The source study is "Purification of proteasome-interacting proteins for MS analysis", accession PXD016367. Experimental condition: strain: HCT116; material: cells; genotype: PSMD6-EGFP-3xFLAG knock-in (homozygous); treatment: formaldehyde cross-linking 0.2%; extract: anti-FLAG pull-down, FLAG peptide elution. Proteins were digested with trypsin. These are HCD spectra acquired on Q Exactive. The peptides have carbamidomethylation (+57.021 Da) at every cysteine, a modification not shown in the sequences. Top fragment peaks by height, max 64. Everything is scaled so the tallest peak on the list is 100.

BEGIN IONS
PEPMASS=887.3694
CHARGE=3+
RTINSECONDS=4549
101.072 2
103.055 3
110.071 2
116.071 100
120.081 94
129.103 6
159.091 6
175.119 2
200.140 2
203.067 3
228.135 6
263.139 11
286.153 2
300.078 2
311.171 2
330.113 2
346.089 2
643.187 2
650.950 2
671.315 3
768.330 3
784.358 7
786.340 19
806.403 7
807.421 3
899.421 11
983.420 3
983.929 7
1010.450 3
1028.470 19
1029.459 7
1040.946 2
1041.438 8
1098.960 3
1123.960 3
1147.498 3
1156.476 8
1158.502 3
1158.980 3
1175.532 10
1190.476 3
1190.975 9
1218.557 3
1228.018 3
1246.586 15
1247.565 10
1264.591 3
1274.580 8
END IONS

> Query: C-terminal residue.
Proline (P)

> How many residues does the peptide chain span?
The peptide is 22 residues long.

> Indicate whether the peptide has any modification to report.
Yes; oxidation on M13.

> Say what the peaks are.
m/z 116.07: y1
m/z 263.14: y2
m/z 286.15: b2
m/z 671.32: b5
m/z 786.34: b6
m/z 899.42: b7
m/z 1028.47: b8
m/z 1175.53: b9
m/z 1246.59: b10
m/z 983.42: b16++
m/z 1040.95: b17++
m/z 768.33: b6-H2O
m/z 1010.45: b8-H2O
m/z 1158.50: b9-NH3
m/z 1190.48: b20-H2O++
m/z 1190.98: b20-NH3++
m/z 200.14: internal AK
m/z 203.07: internal DS
m/z 346.09: internal DDD
m/z 101.07: immonium Q
m/z 120.08: immonium F
m/z 983.93: b16++ isotope

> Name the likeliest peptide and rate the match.
EREQQDLEFAKEM(+15.99)AEDDDDSFP (confidence 0.99)